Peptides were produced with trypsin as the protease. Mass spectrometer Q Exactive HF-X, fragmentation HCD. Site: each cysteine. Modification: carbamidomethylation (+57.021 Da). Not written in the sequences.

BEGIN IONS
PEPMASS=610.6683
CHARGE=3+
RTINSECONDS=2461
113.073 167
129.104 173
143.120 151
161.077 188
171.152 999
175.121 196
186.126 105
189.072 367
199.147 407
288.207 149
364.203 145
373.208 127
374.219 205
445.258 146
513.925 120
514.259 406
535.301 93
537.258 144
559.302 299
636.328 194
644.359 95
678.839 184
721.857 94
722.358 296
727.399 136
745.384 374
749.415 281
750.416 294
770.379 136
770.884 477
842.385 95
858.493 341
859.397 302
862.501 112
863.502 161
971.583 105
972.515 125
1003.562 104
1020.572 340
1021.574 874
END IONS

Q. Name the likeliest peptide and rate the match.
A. YRPQVTILNGENAAAGR [99%]

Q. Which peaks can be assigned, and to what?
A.
- 175.121: y1+
- 364.203: b6-H2O++
- 373.208: b6++
- 374.219: y4+
- 445.258: y5+
- 559.302: y6+
- 644.359: b5+
- 727.399: b6-H2O+
- 842.385: y9-NH3+
- 858.493: b7+
- 971.583: b8+

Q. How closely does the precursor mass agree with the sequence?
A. Calc. m/z 610.6587, error +15.7 ppm.